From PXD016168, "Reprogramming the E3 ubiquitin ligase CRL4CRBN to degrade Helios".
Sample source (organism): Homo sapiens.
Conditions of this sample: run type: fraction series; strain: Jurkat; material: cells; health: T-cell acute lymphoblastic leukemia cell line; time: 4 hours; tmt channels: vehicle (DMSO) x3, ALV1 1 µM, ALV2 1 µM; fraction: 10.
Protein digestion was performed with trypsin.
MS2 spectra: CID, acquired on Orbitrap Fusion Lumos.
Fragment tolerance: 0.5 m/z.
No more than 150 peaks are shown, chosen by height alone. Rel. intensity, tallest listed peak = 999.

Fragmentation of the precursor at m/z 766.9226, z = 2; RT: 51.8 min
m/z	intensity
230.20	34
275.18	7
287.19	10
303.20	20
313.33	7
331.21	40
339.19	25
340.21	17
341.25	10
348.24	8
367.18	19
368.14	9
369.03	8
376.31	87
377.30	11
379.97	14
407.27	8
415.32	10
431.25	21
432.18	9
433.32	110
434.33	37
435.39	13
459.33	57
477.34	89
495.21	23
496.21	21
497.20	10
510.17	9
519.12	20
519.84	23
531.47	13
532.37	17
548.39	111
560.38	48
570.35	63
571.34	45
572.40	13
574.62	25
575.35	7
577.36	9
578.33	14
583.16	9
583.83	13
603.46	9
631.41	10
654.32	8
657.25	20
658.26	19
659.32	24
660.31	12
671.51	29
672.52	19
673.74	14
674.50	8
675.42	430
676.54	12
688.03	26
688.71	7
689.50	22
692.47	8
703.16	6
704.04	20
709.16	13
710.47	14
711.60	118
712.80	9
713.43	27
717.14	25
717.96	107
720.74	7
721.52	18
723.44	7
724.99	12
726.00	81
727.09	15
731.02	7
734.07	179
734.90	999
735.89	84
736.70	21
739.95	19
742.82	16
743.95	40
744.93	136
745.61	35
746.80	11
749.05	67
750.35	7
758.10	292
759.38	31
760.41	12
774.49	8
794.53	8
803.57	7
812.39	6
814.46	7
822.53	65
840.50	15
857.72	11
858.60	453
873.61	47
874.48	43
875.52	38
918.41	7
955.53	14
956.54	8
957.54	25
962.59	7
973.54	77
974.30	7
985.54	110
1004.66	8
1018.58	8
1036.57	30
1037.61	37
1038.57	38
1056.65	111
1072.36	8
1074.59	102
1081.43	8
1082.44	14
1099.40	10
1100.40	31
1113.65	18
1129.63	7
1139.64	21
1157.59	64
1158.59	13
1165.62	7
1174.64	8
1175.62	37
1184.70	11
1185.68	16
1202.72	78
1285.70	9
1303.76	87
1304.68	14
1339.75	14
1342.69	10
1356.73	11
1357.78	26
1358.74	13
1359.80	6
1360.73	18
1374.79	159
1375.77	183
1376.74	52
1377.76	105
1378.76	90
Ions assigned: 331.21: b(1), 376.31: y(1), 377.30: y(1) M+1, 431.25: a(2), 477.34: y(2), 548.39: y(3), 560.38: b(3), 675.42: b(4), 676.54: b(4) M+1, 711.60: y(4), 758.10: precursor-H2O 2+, 822.53: b(5), 858.60: y(5), 957.54: a(6), 973.54: y(6), 985.54: b(6), 1038.57: b(7)-H2O, 1056.65: b(7) or y(7)-H2O, 1074.59: y(7), 1139.64: b(8)-H2O, 1157.59: b(8), 1158.59: b(8) M+1, 1202.72: y(8)
Best match: [TMT6plex]-TQTDFYATK[TMT6plex] [near certain]
Theoretical neutral mass: 1531.8288 Da
Error: +1.2 ppm
Intensity explained: 36%
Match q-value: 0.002
Neutral mass: 1531.831 Da